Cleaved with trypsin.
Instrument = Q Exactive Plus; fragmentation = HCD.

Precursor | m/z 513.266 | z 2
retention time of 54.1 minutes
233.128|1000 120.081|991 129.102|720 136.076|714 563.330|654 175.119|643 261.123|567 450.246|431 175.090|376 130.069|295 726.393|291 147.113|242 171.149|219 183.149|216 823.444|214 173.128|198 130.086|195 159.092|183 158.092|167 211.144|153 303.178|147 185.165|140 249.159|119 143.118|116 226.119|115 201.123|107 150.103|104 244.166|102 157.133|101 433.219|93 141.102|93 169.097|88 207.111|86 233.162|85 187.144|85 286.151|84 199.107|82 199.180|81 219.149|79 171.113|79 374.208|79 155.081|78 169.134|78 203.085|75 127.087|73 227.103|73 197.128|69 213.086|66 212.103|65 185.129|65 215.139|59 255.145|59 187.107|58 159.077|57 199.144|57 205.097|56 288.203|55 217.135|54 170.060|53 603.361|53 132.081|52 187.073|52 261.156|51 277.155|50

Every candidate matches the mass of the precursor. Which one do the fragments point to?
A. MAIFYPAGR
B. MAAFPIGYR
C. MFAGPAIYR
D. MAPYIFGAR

D, that is, MAPYIFGAR. Matched fragment ions of the b and y series: 4 for A, 4 for B, 2 for C and 7 for D.

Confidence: 0.99
What each peak is: 120.081 imm F; 136.076 imm Y; 141.102 int AP-CO; 158.092 y1-NH3; 169.097 int AP; 175.090 a2; 175.119 y1; 203.085 b2; 205.097 int FG; 233.128 int PY-CO; 249.159 int YI-CO; 261.123 int PY; 277.155 int YI; 286.151 y3-NH3; 303.178 y3; 374.208 int PYI; 433.219 y4-NH3; 450.246 y4; 563.330 y5; 726.393 y6; 823.444 y7